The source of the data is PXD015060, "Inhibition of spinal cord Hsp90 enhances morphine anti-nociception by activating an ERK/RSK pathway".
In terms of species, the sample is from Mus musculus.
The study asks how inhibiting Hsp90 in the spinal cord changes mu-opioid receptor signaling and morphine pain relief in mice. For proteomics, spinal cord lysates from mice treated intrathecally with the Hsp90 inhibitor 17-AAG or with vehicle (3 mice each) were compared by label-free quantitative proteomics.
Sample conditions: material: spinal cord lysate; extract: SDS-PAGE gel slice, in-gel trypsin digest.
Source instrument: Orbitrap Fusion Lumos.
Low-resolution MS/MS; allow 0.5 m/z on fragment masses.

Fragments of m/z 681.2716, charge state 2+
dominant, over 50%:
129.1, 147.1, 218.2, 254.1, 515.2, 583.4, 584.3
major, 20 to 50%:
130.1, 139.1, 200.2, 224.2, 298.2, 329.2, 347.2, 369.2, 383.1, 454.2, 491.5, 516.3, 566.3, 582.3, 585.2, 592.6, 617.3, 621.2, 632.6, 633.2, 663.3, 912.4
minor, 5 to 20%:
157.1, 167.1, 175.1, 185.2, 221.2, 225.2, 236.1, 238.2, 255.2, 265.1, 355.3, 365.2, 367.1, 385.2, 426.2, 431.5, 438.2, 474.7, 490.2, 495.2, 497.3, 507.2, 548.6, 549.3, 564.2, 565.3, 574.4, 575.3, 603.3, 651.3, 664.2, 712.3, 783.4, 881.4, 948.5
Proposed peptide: S(ph)PSEAKS(ph)PAEAK
How sure: 0.95
Modifications: phosphorylation on S1 and phosphorylation on S7; Backbone bonds with an ion: 6 of 11; Source protein: Neurofilament heavy polypeptide (Nefh, P19246); Organism: Mus musculus; Neutral mass: 1360.529 Da
Marked peaks: y(1) 147.1; y(2) 218.2; y(3) 347.2; y(5) 515.2; y(8) 881.4; b(2) 265.1; y(1)-H2O 129.1; y(2)-H2O 200.2; y(7)-H3PO4 712.3; y(8)-H3PO4 783.4; y(9)-H3PO4 912.4; b(2)-H3PO4 167.1; b(3)-H3PO4 254.1; b(4)-H3PO4 383.1; b(5)-H3PO4 454.2; b(6)-H3PO4 582.3; b(6)-NH3 663.3; p-H3PO4(2+) 632.6; y(5) iso1 516.3